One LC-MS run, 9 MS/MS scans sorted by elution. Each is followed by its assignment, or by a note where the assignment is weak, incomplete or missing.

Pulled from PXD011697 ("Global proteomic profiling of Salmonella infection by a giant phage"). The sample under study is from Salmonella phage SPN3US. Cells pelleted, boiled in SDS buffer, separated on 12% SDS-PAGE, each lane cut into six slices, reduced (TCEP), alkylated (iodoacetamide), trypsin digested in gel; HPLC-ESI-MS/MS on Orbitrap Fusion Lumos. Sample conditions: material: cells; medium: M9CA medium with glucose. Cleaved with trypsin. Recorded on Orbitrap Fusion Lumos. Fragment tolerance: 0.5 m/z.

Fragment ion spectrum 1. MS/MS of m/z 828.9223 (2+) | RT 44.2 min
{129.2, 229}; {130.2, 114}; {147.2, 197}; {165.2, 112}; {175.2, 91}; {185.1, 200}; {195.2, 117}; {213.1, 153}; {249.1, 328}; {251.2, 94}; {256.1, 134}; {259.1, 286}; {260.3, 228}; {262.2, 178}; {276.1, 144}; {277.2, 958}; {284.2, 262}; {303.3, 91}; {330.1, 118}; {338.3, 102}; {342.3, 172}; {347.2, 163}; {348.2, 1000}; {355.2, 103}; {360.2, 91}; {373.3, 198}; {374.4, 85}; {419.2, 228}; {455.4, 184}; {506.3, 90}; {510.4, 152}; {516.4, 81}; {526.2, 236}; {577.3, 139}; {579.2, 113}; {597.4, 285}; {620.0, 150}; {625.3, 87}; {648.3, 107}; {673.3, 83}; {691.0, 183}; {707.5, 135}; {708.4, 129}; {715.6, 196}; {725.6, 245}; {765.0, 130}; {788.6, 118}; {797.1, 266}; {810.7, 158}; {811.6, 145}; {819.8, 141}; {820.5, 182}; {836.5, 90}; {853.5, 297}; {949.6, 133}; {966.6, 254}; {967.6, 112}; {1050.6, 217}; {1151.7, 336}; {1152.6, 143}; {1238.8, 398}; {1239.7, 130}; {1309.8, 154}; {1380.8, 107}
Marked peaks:
- 147.2: y_1 +K
- 260.3: y_2 +L
- 373.3: y_3 +L
- 510.4: y_4 +H
- 597.4: y_5 +S
- 725.6: y_6 +Q
- 853.5: y_7 +Q
- 966.6: y_8 +L
- 1151.7: y_10 +GQ
- 1238.8: y_11 +S
- 620.0: y_11++
- 1309.8: y_12 +A
- 1380.8: y_13 +A
- 277.2: b_2 +M[Oxidation]Q[Deamidated]
- 348.2: b_3 +A
- 419.2: b_4 +A
- 506.3: b_5 +S
- 129.2: y_1-H2O
- 836.5: y_7-NH3
- 949.6: y_8-NH3
- 259.1: b_2-H2O
- 330.1: b_3-H2O
- 673.3: b_7-H2O
- 249.1: a_2
- 819.8: parent-H2O++
- 967.6: y_8 iso1
- 1152.6: y_10 iso1
- 1239.7: y_11 iso1
Likeliest peptide: M[Oxidation]Q[Deamidated]AASGQLQQSHLLK [firm]
Chemical formula: C69H117N21O24S; Residues the ladder does not order: M1-Q2, G6-Q7

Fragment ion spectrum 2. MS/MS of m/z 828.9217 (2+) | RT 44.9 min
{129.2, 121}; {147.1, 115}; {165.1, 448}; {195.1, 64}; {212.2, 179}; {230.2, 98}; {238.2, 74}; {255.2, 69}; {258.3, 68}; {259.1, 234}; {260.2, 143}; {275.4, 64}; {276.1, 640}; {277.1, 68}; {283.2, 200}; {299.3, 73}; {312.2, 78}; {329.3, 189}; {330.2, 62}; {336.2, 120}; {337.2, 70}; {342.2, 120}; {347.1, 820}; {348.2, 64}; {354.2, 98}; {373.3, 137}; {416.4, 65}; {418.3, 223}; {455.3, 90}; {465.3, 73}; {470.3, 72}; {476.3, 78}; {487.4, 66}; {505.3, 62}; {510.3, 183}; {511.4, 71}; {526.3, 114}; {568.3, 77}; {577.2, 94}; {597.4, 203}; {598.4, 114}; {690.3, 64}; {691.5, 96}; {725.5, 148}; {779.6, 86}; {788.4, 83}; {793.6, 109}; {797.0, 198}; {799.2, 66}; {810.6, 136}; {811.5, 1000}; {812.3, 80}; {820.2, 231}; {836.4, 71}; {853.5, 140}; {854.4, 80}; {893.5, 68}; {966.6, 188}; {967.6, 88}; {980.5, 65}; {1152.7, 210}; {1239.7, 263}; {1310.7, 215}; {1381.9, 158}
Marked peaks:
- 147.1: y_1 +K
- 260.2: y_2 +L
- 373.3: y_3 +L
- 510.3: y_4 +H
- 597.4: y_5 +S
- 725.5: y_6 +Q
- 967.6: y_8 +LQ[Deamidated]
- 1152.7: y_10 +GQ
- 1239.7: y_11 +S
- 1310.7: y_12 +A
- 1381.9: y_13 +A
- 691.5: y_13++
- 276.1: b_2 +M[Oxidation]Q
- 347.1: b_3 +A
- 418.3: b_4 +A
- 505.3: b_5 +S
- 690.3: b_7 +GQ
- 129.2: y_1-H2O
- 836.4: y_7-H2O
- 258.3: b_2-H2O
- 259.1: b_2-NH3
- 329.3: b_3-H2O
- 487.4: b_5-H2O
- 820.2: parent-H2O++
- 511.4: y_4 iso1
Likeliest peptide: M[Oxidation]QAASGQLQ[Deamidated]QSHLLK [fair] or M[Oxidation]QAASGQ[Deamidated]LQQSHLLK [speculative]

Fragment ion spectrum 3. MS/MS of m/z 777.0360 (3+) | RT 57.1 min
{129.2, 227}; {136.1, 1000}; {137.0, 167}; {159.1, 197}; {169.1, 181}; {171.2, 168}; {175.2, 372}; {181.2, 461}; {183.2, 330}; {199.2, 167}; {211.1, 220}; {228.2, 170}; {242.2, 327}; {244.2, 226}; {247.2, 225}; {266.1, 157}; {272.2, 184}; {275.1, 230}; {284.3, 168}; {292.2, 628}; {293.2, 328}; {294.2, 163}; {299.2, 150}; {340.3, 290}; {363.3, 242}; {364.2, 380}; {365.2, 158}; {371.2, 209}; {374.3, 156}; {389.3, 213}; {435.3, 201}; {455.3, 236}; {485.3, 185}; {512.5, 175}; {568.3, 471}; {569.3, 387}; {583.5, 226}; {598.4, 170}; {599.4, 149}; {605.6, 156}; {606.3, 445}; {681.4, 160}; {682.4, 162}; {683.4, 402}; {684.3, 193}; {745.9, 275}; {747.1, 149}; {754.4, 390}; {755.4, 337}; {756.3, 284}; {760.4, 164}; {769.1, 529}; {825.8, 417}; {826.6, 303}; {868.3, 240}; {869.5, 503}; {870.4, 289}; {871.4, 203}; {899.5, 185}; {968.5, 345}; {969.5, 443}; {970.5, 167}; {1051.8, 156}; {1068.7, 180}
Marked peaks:
- 175.2: y_1 +R
- 374.3: y_3 +AQ
- 568.3: y_5 +GH
- 683.4: y_6 +N[Deamidated]
- 754.4: y_7 +A
- 869.5: y_8 +D
- 435.3: y_8++
- 968.5: y_9 +V
- 598.4: y_12++ +GAV
- 825.8: y_16++
- 292.2: b_2 +YQ
- 363.3: b_3 +A
- 681.4: b_13++
- 275.1: b_2-NH3
- 760.4: b_7-NH3
- 969.5: b_19-H2O++
- 136.1: immonium Y
- 684.3: y_6 iso1
- 870.4: y_8 iso1
Likeliest peptide: YQAAVM[Oxidation]PLEDGAVVDAN[Deamidated]GHAQR [good] or YQAAVM[Oxidation]PLEDGAVVDANGHAQ[Deamidated]R [speculative]
Chemical formula: C98H153N29O35S; Residues the ladder does not order: Y1-Q2, A4-M6, P7-D10, G11-V13, G18-H19, A20-Q21

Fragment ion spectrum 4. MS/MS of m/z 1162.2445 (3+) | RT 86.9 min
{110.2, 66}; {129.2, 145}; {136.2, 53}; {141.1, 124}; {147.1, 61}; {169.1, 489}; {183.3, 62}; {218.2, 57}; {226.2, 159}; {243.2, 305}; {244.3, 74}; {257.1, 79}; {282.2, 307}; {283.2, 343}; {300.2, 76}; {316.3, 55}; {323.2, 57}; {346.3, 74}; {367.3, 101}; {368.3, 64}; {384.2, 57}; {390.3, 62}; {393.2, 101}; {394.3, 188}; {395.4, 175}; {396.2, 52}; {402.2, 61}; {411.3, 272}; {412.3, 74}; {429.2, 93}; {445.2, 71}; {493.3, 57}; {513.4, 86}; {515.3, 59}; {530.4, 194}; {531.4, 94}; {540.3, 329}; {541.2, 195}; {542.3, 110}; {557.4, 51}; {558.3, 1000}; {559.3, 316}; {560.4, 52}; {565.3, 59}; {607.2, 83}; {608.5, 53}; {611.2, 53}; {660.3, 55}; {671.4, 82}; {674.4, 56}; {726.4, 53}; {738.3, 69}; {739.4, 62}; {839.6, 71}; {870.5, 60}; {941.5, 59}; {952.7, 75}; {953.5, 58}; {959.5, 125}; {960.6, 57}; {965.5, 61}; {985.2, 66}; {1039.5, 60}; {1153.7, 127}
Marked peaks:
- 147.1: y_1 +K
- 218.2: y_2 +A
- 346.3: y_3 +Q
- 493.3: y_4 +M[Oxidation]
- 607.2: y_5 +N
- 738.3: y_6 +M
- 965.5: y_8 +QV
- 985.2: y_17++
- 169.1: b_2 +[Delta:H(2)C(2)]-AA
- 283.2: b_3 +N
- 411.3: b_4 +K
- 558.3: b_5 +F
- 726.4: b_7 +PA
- 839.6: b_8 +I
- 952.7: b_9 +I
- 393.2: b_4-H2O
- 394.3: b_4-NH3
- 540.3: b_5-H2O
- 141.1: a_2
- 530.4: a_5
- 136.2: immonium Y
- 412.3: b_4 iso1
- 559.3: b_5 iso1
- 953.5: b_9 iso1
Likeliest peptide: [Delta:H(2)C(2)]-AANKFPAIIYGGSEAPIAIELDHDQVMNM[Oxidation]QAK [good]
Residues the ladder does not order: A1-A2, P6-A7, Y10-A15, P16-D24, Q25-V26

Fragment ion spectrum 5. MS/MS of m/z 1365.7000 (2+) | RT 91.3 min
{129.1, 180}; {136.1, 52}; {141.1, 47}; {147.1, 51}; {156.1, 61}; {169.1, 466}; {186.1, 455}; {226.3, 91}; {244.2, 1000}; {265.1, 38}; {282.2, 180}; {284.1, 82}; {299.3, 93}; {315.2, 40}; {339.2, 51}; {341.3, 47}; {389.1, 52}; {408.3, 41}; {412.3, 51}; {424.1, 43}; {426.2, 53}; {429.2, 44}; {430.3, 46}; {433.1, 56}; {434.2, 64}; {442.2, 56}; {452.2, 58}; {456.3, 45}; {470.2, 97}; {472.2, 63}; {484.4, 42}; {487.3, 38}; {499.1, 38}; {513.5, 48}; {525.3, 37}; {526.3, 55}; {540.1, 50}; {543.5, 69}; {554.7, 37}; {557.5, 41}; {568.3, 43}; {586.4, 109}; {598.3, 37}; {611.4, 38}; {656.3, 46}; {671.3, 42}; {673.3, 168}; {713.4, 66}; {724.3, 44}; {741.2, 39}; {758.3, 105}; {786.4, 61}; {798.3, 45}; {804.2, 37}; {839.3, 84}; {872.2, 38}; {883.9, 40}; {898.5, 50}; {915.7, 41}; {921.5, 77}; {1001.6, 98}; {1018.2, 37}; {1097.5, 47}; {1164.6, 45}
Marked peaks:
- 147.1: y_1 +K
- 244.2: y_2 +P
- 472.2: y_4 +LD
- 586.4: y_5 +N
- 673.3: y_6 +S
- 786.4: y_7 +L
- 1001.6: y_9 +SQ
- 1164.6: y_10 +Y
- 487.3: b_4
- 713.4: b_6 +PE
- 898.5: b_8 +GQ
- 1097.5: b_10 +QA
- 129.1: y_1-H2O
- 226.3: y_2-H2O
- 341.3: y_3-H2O
- 568.3: y_5-H2O
- 656.3: y_6-NH3
- 284.1: b_3-H2O
- 470.2: b_4-NH3
- 136.1: immonium Y
Likeliest peptide: STLK[Carbamidomethyl]PEGQQALDQLYSQLSNLDPK [fair] or STLKPE[Carbamidomethyl]GQQALDQLYSQLSNLDPK [speculative]

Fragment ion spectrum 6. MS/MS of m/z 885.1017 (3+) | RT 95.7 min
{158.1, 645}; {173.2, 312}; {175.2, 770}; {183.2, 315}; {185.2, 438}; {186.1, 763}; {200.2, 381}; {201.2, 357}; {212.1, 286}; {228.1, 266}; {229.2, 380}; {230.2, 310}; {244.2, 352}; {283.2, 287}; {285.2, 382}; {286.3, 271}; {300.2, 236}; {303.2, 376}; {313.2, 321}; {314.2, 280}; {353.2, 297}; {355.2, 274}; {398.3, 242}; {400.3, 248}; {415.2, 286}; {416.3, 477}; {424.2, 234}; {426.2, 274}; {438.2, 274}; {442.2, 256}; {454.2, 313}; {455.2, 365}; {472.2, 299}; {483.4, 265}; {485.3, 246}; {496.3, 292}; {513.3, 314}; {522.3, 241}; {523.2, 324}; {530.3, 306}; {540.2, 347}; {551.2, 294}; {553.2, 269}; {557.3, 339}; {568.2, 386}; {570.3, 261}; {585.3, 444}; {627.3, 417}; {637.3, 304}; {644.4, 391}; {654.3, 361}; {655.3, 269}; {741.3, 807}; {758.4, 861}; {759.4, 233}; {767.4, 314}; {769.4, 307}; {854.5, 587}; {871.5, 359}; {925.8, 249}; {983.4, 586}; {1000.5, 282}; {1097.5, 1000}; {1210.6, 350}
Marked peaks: -
Likeliest peptide: unidentified

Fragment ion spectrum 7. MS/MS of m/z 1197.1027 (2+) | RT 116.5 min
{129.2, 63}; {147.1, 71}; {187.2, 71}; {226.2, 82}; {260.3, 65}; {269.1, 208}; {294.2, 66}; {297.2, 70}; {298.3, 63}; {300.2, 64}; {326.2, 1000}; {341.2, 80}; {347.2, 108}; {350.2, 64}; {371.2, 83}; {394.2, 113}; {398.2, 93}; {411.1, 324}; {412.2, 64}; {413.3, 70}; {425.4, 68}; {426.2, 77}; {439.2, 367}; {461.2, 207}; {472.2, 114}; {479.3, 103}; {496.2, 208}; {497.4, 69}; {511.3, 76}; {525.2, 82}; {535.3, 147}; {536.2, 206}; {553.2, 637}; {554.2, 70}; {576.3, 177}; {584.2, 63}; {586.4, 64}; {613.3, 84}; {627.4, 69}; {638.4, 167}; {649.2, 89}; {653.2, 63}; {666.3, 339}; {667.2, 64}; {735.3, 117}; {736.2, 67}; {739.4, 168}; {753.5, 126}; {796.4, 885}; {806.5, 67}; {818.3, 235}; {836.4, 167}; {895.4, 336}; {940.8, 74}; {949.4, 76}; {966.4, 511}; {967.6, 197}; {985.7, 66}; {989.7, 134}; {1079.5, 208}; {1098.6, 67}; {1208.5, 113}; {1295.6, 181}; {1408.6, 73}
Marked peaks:
- 147.1: y_1 +K
- 260.3: y_2 +L
- 347.2: y_3 +S
- 461.2: y_4 +N
- 576.3: y_5 +D
- 739.4: y_6 +Y
- 796.4: y_7 +G
- 895.4: y_8 +V
- 966.4: y_9 +A
- 1079.5: y_10 +I
- 1208.5: y_11 +E
- 1295.6: y_12 +S
- 1408.6: y_13 +L
- 269.1: b_3 +[Delta:H(2)C(2)]-AGN
- 326.2: b_4 +G
- 439.2: b_5 +L
- 496.2: b_6 +G
- 553.2: b_7 +G
- 666.3: b_8 +L
- 753.5: b_9 +S
- 1098.6: b_12 +TML
- 129.2: y_1-H2O
- 479.3: b_6-NH3
- 535.3: b_7-H2O
- 536.2: b_7-NH3
- 649.2: b_8-NH3
- 735.3: b_9-H2O
- 836.4: b_10-H2O
- 411.1: a_5
- 525.2: a_7
- 638.4: a_8
- 497.4: b_6 iso1
- 554.2: b_7 iso1
- 667.2: b_8 iso1
- 967.6: y_9 iso1
Likeliest peptide: [Delta:H(2)C(2)]-AGNGLGGLSTMLSEIAVGYDNSLK [good]
Residues the ladder does not order: A1-N3, T10-M11

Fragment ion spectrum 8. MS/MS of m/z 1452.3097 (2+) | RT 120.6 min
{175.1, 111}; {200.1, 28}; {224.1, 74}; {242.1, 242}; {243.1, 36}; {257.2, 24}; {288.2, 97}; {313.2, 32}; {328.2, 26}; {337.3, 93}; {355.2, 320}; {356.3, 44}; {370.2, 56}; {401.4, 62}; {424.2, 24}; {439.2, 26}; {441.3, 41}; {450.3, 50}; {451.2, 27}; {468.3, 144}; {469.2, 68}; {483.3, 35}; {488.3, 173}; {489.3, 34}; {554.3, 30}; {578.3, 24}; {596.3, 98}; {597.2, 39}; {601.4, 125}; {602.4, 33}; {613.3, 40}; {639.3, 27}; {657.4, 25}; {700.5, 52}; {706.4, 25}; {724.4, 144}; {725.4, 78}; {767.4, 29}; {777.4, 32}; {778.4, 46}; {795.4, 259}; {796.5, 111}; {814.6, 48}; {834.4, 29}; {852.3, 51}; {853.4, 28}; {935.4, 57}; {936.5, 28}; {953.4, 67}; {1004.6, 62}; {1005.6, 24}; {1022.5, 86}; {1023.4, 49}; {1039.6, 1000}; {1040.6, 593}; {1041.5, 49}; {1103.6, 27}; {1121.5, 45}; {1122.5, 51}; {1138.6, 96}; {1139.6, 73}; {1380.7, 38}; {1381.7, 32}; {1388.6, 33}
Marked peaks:
- 175.1: y_1 +R
- 288.2: y_2 +L
- 401.4: y_3 +L
- 488.3: y_4 +S
- 601.4: y_5 +L
- 700.5: y_6 +V
- 814.6: y_7 +N
- 1039.6: y_9 +PQ
- 1138.6: y_10 +V
- 1380.7: y_12 +NQ
- 243.1: b_2 +[Carbamyl]-AQ
- 469.2: b_4 +IL
- 725.4: b_6 +QQ
- 778.4: b_7-H2O
- 1122.5: b_11-H2O
- 328.2: a_3
- 441.3: a_4
- 489.3: y_4 iso1
- 602.4: y_5 iso1
- 1040.6: y_9 iso1
- 1139.6: y_10 iso1
- 1381.7: y_12 iso1
Likeliest peptide: [Carbamyl]-AQILQQAGTSVLAQANQVPQNVLSLLR [good]
Chemical formula: C125H215N39O40; Residues the ladder does not order: A1-Q2, A7-A15, N16-Q17, P19-Q20

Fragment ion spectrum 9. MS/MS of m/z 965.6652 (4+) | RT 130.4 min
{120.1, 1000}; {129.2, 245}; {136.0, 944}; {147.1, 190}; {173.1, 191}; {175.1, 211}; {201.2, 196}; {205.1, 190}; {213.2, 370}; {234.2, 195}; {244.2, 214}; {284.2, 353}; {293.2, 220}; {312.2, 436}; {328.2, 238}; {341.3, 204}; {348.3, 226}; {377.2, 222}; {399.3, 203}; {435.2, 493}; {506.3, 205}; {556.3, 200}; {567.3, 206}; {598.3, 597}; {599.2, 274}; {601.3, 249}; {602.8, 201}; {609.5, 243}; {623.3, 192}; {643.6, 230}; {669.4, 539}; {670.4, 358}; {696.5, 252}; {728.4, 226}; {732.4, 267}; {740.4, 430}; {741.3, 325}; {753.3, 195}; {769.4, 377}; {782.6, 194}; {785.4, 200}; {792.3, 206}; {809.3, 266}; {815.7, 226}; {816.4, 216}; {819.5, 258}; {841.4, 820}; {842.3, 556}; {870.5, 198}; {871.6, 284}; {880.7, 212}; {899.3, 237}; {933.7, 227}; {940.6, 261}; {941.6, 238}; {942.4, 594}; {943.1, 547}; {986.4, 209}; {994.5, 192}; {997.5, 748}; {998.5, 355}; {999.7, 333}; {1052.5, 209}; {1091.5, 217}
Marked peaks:
- 147.1: y_1 +K
- 234.2: y_2 +S
- 348.3: y_3 +N
- 435.2: y_4 +S
- 598.3: y_5 +Y
- 669.4: y_6 +A
- 740.4: y_7 +A
- 841.4: y_8 +T
- 940.6: y_9 +V
- 997.5: y_10 +G
- 601.3: y_12++ +GF
- 732.4: y_14++ +FD
- 809.3: b_7
- 792.3: b_7-NH3
- 943.1: b_18-H2O++
- 120.1: immonium F
- 136.0: immonium Y
- 599.2: y_5 iso1
- 842.3: y_8 iso1
- 998.5: y_10 iso1
Likeliest peptide: NQDNHSINSQN[Deamidated]GDGVGYTMAYEFDGFGVTAAYSNSK [tentative] or N[Deamidated]QDNHSINSQNGDGVGYTMAYEFDGFGVTAAYSNSK [speculative] or NQDNHSIN[Deamidated]SQNGDGVGYTMAYEFDGFGVTAAYSNSK [speculative] or NQ[Deamidated]DNHSINSQNGDGVGYTMAYEFDGFGVTAAYSNSK [speculative]